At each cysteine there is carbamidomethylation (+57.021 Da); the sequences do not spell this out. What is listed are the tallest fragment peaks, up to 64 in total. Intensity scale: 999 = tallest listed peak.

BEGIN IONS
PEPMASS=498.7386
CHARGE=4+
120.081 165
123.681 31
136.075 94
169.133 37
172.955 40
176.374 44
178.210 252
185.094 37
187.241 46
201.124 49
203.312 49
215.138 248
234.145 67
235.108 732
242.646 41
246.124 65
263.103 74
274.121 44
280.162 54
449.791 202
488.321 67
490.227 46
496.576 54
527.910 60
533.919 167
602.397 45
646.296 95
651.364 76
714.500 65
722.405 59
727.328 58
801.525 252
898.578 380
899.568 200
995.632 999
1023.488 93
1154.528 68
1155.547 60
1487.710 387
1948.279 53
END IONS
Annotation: 235.108: a2; 1487.710: y12; 120.081: imm. F; 646.296: y10++; 136.075: imm. Y; 1023.488: y8; 263.103: b2; 1154.528: y9; 234.145: y2; 496.576: y12+++; 242.646: y4++
Peptide call: DFIEPVHMFDYNHISK
Confidence: 90%
Modified residues: none; Theoretical neutral mass: 1990.9247 Da; Source protein: YLP motif-containing protein 1 (LOC113495584, A0A7E5VPE4); Residues: 613-628; Protein's organism: Trichoplusia ni; Stretches of unproven order: D1-F2, I3-E4, P5-V6, F9-N12, H13-I14, S15-K16

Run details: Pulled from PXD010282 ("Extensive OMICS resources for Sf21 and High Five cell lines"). The study covers Spodoptera frugiperda and Trichoplusia ni. Recorded for this sample: strain: High Five; material: cells; extract: tryptic peptides, high pH reversed-phase prefractionated; method: MaxQuant Andromeda peak list, HCD FTMS. The protease used was trypsin. Fragment m/z values are singly charged equivalents where a charge could be assigned, and as recorded otherwise.